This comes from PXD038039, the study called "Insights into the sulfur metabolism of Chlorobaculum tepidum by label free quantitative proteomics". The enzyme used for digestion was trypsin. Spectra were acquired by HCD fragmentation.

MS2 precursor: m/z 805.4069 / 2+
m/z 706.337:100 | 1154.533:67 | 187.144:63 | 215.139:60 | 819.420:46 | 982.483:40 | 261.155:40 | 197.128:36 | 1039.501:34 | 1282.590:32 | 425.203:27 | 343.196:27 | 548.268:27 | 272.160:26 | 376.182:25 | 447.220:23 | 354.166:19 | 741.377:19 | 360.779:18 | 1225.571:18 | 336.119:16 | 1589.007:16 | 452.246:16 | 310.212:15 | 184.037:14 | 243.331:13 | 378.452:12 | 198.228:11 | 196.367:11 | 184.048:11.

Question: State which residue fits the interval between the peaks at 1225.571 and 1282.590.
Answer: Gap 57.019: glycine (G), residue mass 57.021.

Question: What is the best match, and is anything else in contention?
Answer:
  ITLGAN(deam)GYIGTTADGGK: 99%

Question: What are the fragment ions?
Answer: {"261.155": "y3", "376.182": "y4", "447.220": "y5", "548.268": "y6", "706.337": "y8", "819.420": "y9", "982.483": "y10", "1039.501": "y11", "1154.533": "y12", "1225.571": "y13", "1282.590": "y14", "215.139": "b2", "197.128": "b2-H2O", "310.212": "b3-H2O", "187.144": "a2", "272.160": "TLG internal", "336.119": "N(deam)GY internal", "343.196": "TLGA internal"}

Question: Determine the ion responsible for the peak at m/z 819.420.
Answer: The ion y9 accounts for m/z 819.420: the last 9 residues (IGTTADGGK), charge 1+.

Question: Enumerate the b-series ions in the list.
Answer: b2.

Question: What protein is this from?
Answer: Alpha-amylase family protein (CT0977, Q8KDR8), residues 229 to 245.

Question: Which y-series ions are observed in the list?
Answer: y3, y4, y5, y6, y8, y9, y10, y11, y12, y13 and y14.